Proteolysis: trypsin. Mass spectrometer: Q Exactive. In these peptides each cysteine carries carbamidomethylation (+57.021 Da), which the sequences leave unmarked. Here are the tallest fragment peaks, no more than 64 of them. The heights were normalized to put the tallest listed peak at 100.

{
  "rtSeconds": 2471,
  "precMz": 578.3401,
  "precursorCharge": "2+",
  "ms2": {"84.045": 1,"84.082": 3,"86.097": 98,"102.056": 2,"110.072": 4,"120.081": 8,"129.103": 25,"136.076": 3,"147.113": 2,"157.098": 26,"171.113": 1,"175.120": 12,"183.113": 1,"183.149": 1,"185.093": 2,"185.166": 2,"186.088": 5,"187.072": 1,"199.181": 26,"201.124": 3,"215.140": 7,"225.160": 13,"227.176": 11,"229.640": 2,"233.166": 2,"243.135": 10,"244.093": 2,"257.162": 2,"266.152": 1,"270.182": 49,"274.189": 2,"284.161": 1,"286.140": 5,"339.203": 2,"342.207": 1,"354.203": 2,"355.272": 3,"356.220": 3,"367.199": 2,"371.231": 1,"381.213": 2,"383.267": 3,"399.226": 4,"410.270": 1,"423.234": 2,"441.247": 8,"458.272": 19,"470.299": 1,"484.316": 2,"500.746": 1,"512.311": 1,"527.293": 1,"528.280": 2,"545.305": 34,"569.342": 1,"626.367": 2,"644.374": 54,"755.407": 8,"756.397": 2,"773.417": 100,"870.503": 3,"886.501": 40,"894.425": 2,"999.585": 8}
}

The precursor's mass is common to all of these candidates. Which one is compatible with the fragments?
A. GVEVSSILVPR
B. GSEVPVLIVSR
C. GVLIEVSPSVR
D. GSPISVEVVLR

Answer: C (GVLIEVSPSVR). How many b and y ions match? 5 for A, 1 for B, 12 for C and 1 for D.

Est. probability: 0.99
Annotation: 175.120 = y1; 274.189 = y2; 458.272 = y4; 545.305 = y5; 644.374 = y6; 773.417 = y7; 886.501 = y8; 999.585 = y9; 157.098 = b2; 270.182 = b3; 383.267 = b4; 512.311 = b5; 257.162 = y2-NH3; 441.247 = y4-NH3; 527.293 = y5-H2O; 528.280 = y5-NH3; 626.367 = y6-H2O; 755.407 = y7-H2O; 756.397 = y7-NH3; 129.103 = a2; 355.272 = a4; 484.316 = a5; 569.342 = parent-H2O^2; 185.093 = int SP; 199.181 = int LI-CO; 215.140 = int IE-CO; 227.176 = int LI; 243.135 = int IE; 266.152 = int VSP-H2O; 284.161 = int VSP; 356.220 = int LIE; 84.045 = Imm-E-H2O; 86.097 = Imm-L/I; 102.056 = Imm-E